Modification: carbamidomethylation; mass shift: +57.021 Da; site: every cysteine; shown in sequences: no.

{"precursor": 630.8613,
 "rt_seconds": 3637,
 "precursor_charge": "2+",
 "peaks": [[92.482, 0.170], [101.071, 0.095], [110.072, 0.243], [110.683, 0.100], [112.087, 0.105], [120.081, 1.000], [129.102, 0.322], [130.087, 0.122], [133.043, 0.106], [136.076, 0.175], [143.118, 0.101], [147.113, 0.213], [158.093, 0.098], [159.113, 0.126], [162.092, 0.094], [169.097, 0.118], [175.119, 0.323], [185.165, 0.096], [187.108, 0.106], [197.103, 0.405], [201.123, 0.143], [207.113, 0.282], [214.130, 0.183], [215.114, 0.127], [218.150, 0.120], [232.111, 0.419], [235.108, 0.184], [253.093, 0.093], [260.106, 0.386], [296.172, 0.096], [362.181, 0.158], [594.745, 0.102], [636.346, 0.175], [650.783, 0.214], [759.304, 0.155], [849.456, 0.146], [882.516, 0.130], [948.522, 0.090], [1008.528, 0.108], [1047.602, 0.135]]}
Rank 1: GRVVNVASVFGR, 99%
PTMs: none
Molecular formula: C55H93N19O15
Precursor mass error: -1.4 ppm
Explained intensity: 47%
Cleavages seen: 6 of 11
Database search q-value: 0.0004
Protein: Retinol dehydrogenase 3 (LOC127378845, A0A8C4HDH0)
Protein positions: 157-168
Matched peaks:
| m/z | ion |
|---|---|
| 112.087 | R-17 immonium |
| 120.081 | F immonium |
| 158.093 | y1-17 |
| 159.113 | int. SV-28 |
| 169.097 | int. SV-18 |
| 175.119 | y1 |
| 187.108 | int. SV |
| 197.103 | b2-17 |
| 214.130 | b2 |
| 215.114 | y2-17 |
| 296.172 | b3-17 |
| 362.181 | y3-17 |
| 636.346 | y6 |
| 849.456 | y8 |
| 882.516 | b9 |
| 948.522 | y9 |
| 1047.602 | y10 |

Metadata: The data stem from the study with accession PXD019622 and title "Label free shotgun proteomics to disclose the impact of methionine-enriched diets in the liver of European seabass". Species of origin: Dicentrarchus labrax. Conditions of this sample: material: liver; time: 85 days of feeding. Proteins were proteolysed with trypsin. Mass spectrometer: Q Exactive.